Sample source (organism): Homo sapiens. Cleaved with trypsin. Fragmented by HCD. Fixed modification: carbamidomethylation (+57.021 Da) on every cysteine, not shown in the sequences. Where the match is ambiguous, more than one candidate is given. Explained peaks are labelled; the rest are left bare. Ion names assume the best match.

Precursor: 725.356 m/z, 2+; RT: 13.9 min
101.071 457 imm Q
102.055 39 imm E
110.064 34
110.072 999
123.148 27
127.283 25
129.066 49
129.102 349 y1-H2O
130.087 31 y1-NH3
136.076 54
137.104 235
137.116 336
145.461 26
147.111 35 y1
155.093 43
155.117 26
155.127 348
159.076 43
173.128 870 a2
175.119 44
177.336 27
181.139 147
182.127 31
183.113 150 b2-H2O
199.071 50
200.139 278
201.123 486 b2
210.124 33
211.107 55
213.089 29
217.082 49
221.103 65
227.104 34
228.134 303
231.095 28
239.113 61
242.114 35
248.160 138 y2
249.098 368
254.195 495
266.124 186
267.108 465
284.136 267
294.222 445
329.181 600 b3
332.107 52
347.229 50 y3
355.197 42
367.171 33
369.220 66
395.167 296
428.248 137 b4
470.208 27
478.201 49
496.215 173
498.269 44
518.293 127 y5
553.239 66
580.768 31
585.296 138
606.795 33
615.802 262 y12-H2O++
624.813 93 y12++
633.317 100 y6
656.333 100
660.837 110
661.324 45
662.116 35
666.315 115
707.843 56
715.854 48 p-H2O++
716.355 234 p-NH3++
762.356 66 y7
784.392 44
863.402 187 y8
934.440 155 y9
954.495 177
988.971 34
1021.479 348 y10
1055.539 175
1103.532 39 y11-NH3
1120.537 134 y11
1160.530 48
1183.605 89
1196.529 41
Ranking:
#1 TVQVSATEDGNVTK selected as M+1 (probable, 90%)
Share of listed intensity explained: 40% | Protein: Gasdermin-E (GSDME, O60443) | Neutral mass: 1448.697 Da (M+1 peak) | Order not fixed by the main ion series: T1-V2, G10-N11